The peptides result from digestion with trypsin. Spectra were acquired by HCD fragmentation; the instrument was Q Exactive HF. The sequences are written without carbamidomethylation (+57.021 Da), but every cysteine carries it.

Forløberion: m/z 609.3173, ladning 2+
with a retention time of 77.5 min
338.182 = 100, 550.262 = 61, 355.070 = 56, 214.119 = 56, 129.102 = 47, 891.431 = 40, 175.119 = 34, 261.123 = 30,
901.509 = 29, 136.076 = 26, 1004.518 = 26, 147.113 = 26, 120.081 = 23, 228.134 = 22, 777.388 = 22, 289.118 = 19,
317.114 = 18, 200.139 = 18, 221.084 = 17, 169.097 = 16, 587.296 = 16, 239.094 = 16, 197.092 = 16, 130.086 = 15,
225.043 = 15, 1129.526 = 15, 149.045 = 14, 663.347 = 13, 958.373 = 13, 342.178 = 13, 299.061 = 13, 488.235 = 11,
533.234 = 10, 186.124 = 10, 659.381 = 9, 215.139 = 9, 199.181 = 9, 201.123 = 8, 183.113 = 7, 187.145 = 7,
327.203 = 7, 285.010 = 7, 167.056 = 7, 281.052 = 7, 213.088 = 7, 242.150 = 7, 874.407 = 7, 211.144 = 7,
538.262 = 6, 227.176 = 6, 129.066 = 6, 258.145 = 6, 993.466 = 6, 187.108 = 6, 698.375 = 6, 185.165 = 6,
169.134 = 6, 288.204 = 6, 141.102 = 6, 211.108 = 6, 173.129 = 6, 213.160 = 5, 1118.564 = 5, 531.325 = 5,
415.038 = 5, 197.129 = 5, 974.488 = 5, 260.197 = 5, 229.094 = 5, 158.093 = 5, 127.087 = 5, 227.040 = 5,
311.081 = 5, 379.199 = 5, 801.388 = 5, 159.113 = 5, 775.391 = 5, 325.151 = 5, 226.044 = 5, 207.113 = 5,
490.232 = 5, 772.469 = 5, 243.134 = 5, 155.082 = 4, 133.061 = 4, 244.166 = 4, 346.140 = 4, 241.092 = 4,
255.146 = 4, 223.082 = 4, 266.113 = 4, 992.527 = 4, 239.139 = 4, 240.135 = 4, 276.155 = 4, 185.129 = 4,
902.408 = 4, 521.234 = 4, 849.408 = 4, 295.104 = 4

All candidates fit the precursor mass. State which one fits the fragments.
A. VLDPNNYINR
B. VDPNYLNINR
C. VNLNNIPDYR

Answer: C

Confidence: 0.99
Fragment assignments: 136.076 (Y immonium), 158.093 (y1-NH3), 175.119 (y1), 186.124 (a2), 197.092 (b2-NH3), 214.119 (b2), 327.203 (b3), 338.182 (y2), 342.178 (internal NLN), 533.234 (y4-NH3), 538.262 (b5-NH3), 550.262 (y4), 663.347 (y5), 777.388 (y6), 874.407 (y7-NH3), 891.431 (y7), 1004.518 (y8), 1118.564 (y9)